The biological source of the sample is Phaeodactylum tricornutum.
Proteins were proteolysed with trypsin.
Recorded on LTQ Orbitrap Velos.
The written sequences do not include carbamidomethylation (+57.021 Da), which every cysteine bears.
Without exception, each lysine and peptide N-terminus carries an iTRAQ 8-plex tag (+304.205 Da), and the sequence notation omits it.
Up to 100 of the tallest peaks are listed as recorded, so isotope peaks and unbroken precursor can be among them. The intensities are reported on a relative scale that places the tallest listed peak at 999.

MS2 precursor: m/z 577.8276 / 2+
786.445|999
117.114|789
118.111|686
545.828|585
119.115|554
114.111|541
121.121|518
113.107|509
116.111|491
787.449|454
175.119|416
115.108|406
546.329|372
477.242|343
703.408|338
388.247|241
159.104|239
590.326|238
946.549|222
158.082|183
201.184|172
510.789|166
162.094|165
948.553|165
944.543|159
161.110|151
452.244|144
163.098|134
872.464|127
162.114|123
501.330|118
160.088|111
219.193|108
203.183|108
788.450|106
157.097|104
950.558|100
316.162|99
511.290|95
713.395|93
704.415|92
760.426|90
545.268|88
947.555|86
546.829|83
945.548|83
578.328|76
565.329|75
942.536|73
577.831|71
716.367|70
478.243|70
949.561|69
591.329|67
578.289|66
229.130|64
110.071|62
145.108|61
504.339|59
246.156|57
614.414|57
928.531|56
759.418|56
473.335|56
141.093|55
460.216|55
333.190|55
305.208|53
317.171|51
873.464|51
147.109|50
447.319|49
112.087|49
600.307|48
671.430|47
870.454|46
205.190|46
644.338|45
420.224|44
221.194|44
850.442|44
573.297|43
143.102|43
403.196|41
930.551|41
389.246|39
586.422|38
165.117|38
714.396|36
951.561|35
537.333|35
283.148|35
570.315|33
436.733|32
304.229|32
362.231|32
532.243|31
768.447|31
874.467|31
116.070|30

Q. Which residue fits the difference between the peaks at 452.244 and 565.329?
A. The two peaks differ by 113.085; this matches leucine or isoleucine (L/I), residue mass 113.084.

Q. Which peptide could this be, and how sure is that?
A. M[Oxidation]LIGSSAR (prob. 0.99)

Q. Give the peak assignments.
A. 112.087 immonium R-NH3 | 113.107 tag reporter | 114.111 tag reporter | 115.108 tag reporter | 116.111 tag reporter | 117.114 tag reporter | 118.111 tag reporter | 119.115 tag reporter | 121.121 tag reporter | 175.119 y1 | 229.130 y2-NH3 | 246.156 y2 | 316.162 y3-NH3 | 333.190 y3 | 403.196 y4-NH3 | 420.224 y4 | 452.244 b1 | 460.216 y5-NH3 | 477.242 y5 | 478.243 y5 13C | 501.330 b2-CH4SO | 537.333 a2 | 545.828 precursor-CH4SO²⁺ | 546.329 precursor-CH4SO²⁺ 13C | 546.829 precursor-CH4SO²⁺ 13C2 | 565.329 b2 | 573.297 y6-NH3 | 577.831 precursor²⁺ | 578.328 precursor²⁺ 13C | 590.326 y6 | 591.329 y6 13C | 614.414 b3-CH4SO | 703.408 y7 | 704.415 y7 13C

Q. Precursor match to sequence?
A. The calculated m/z equals 577.8289; accordingly, the error equals -2.2 ppm.